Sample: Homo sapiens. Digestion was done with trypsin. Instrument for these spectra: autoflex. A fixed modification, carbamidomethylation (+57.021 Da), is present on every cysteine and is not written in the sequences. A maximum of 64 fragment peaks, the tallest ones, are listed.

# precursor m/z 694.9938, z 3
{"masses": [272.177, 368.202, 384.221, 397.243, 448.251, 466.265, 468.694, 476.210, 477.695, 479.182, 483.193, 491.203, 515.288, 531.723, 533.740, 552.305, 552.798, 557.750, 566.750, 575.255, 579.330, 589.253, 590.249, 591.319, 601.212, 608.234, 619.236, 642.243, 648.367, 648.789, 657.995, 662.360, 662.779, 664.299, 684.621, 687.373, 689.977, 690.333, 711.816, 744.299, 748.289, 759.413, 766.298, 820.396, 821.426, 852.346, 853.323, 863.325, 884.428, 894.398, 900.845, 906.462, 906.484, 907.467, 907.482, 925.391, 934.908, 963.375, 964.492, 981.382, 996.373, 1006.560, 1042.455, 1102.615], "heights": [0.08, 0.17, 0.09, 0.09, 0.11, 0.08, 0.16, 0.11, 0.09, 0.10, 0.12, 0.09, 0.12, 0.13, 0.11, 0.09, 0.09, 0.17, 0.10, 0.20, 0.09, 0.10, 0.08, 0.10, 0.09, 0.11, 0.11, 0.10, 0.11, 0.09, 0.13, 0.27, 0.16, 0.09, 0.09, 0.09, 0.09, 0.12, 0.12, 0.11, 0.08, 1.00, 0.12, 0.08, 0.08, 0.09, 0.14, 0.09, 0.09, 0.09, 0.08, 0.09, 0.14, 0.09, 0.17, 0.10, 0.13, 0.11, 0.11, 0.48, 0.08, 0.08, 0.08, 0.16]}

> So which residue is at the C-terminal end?
That is arginine (R).

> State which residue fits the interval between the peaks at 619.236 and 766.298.
The gap is 147.062, which matches phenylalanine (F), residue mass 147.068.

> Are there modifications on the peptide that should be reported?
No, none to report.

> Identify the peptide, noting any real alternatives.
FSHCSFSQPVFPYLNPR, 99%

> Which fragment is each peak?
759.413 is y6, 981.382 is b8, 662.360 is y5, 368.202 is y3-H2O, 1102.615 is y9, 906.484 is y7, 853.323 is b7, 766.298 is b6, 963.375 is b8-H2O, 619.236 is b5, 589.253 is b10^2, 491.203 is b8^2, 601.212 is b5-H2O, 748.289 is b6-H2O, 272.177 is y2

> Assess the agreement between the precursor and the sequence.
The calculated m/z comes out at 695.0000, for an error of -8.9 ppm.

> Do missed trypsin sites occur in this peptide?
The peptide contains none.

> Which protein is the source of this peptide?
Tripartite motif-containing protein 5 (TRIM5, Q9C035), residues 464 to 480.

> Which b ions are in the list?
b5, b6, b7, b8 and b10.